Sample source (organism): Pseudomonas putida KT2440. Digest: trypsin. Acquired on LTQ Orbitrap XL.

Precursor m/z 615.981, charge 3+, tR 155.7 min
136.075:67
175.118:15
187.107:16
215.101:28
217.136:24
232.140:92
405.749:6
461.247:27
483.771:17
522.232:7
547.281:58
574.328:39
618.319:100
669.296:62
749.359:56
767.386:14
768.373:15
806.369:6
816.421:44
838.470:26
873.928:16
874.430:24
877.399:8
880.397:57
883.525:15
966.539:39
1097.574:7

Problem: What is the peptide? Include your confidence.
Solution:
* VDVGRTPIQMMATVDGR - firm, 99%

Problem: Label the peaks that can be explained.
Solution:
y1 +R	175.118
y2 +G	232.140
y5 +TVD	547.281
y6 +A	618.319
y7 +M	749.359
y8 +M	880.397
y15 2+	816.421
y16 2+ +D	873.928
b2 +VD	215.101
b8	838.470
b9 +Q	966.539
b9 2+	483.771
b10 +M	1097.574
a2	187.107
y16 2+ iso1	874.430

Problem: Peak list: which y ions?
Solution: y1, y2, y5, y6, y7, y8, y15 and y16.